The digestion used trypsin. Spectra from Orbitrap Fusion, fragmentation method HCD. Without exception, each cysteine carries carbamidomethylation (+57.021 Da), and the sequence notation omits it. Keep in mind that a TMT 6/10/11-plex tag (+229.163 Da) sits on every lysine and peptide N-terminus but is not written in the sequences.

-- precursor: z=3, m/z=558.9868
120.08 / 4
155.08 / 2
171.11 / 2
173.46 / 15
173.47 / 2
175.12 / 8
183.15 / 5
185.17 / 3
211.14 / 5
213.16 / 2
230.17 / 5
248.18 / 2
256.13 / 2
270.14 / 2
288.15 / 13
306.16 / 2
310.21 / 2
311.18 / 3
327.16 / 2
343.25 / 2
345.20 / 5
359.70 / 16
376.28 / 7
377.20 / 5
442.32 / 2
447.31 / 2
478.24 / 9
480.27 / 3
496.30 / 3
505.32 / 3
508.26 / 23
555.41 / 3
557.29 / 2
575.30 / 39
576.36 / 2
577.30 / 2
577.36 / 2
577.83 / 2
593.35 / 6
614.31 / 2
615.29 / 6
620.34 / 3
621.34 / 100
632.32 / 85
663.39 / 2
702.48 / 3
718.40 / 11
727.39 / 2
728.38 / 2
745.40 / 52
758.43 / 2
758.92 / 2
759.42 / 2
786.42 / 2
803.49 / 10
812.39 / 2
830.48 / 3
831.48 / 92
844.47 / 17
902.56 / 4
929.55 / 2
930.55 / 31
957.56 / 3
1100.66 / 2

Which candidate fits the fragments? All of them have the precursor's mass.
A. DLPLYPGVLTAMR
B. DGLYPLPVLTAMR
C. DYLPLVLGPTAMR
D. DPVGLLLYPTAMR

Candidate C, DYLPLVLGPTAMR. The counts of b and y ions that match are 7 for A, 5 for B, 17 for C and 8 for D.

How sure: 99%
Fragment matches: 621.34 (b3), 831.48 (b5), 632.32 (y6), 745.40 (y7), 575.30 (y5), 930.55 (b6), 508.26 (b2), 844.47 (y8), 288.15 (y5²⁺), 718.40 (b4), 803.49 (a5), 478.24 (y4), 175.12 (y1), 593.35 (a3), 615.29 (y6-NH3), 230.17 (tag ion), 345.20 (b1), 211.14 (int. LP), 183.15 (int. LP-CO), 377.20 (y3), 902.56 (a6), 185.17 (int. LV-CO), 957.56 (y9), 480.27 (a2), 306.16 (y2), 310.21 (int. PLV), 213.16 (int. LV), 614.31 (y6-H2O), 728.38 (y7-NH3), 557.29 (y5-H2O), 171.11 (int. LG), 270.14 (int. PTA), 1100.66 (b8), 155.08 (int. GP), 327.16 (int. GPTA), 256.13 (int. GPT), 727.39 (y7-H2O)